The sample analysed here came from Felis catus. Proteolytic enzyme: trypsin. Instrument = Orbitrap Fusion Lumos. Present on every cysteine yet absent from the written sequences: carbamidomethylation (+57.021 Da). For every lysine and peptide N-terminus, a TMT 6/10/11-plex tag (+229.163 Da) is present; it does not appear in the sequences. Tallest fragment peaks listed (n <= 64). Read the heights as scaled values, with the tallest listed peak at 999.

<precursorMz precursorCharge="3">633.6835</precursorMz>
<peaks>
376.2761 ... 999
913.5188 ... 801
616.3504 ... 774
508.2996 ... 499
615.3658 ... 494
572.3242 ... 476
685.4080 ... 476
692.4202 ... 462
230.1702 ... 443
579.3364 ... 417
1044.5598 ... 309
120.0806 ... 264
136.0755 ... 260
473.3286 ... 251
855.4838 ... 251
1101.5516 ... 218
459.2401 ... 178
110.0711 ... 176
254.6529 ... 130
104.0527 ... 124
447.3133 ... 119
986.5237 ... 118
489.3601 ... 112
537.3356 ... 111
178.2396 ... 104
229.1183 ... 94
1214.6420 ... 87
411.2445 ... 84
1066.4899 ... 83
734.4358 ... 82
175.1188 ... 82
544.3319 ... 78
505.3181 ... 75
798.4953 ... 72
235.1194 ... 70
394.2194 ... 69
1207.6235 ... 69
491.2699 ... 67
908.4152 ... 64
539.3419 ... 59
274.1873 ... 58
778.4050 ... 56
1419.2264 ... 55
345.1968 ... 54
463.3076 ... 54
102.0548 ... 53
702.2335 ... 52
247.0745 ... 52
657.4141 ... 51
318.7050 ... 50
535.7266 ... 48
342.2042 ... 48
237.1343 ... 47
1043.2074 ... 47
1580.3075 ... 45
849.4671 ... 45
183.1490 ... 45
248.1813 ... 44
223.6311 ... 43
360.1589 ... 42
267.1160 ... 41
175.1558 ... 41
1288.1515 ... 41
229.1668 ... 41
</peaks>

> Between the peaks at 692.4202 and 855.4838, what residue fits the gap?
With a residue mass of 163.0633, tyrosine (Y) matches the gap of 163.0636.

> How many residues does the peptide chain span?
Residues: 14.

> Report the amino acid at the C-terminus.
R, that is, arginine.

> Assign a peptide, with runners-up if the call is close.
1. DNLLLDMYLAPHVR: 99%

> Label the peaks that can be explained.
913.5188 -> b_6 | 508.2996 -> y_4 | 572.3242 -> b_3 | 685.4080 -> b_4 | 692.4202 -> y_6 | 230.1702 -> cleaved tag | 579.3364 -> y_5 | 1044.5598 -> b_7 | 136.0755 -> immonium Y | 855.4838 -> y_7 | 1101.5516 -> y_9 | 459.2401 -> b_2 | 110.0711 -> immonium H | 254.6529 -> y_4^2+ | 104.0527 -> immonium M | 986.5237 -> y_8 | 229.1183 -> internal LD | 1214.6420 -> y_10 | 411.2445 -> y_3 | 175.1188 -> y_1 | 544.3319 -> a_3 | 798.4953 -> b_5 | 235.1194 -> internal PH | 394.2194 -> y_3-NH3 | 1207.6235 -> b_8 | 491.2699 -> y_4-NH3 | 274.1873 -> y_2 | 345.1968 -> b_1 | 247.0745 -> internal DM | 657.4141 -> a_4 | 342.2042 -> internal LLD | 237.1343 -> internal HV | 360.1589 -> internal LDM

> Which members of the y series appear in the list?
y1, y2, y3, y4, y5, y6, y7, y8, y9 and y10.

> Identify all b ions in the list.
b1, b2, b3, b4, b5, b6, b7 and b8.

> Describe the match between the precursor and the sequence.
Calculated m/z: 633.6835; error: 0.0 ppm.

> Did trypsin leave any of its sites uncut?
Count: 0.